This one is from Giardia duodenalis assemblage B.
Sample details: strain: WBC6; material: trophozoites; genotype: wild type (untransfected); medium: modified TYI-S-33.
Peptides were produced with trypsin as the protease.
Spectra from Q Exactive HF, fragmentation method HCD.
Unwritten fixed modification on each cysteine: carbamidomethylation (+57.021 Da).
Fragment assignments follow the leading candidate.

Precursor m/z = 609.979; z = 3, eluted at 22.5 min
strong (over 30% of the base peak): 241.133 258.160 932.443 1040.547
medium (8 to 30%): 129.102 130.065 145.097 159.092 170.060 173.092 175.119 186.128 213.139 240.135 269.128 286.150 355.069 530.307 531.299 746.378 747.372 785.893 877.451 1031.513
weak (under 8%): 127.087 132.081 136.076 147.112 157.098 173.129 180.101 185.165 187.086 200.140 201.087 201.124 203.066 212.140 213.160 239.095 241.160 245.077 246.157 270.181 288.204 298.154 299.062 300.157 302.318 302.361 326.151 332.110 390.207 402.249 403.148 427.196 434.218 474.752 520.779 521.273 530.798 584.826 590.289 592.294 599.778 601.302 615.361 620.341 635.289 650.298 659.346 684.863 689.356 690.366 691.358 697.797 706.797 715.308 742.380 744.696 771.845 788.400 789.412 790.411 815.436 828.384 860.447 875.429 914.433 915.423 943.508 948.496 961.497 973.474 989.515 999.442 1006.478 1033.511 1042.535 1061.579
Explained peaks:
175.119,y1
240.135,b3-H2O
246.157,y2
434.218,b9-H2O(2+)
520.779,y9(2+)
584.826,y10(2+)
615.361,y5
620.341,y11(2+)
684.863,y12(2+)
742.380,y13(2+)
785.893,y14(2+)
815.436,y7
877.451,y16-NH3(2+)
943.508,y8
1040.547,y9
Top hit: GSLSDEAKPQAEQQLAR - 99%
Modified residues: none; Bond coverage: 11 of 16; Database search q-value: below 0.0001; Protein: Protein 21.1 (QR46_2856, A0A132NSQ9); Protein positions: 616-632; Species: Giardia duodenalis; Measured neutral mass: 1826.915 Da
Probable co-eluting peptide: WVGESEQNIR, charge 2, m/z 609.30; its peaks: y2 288.204, y3 402.249, y4 530.307, y5 659.346, y6 746.378, y8 932.443, y9 1031.513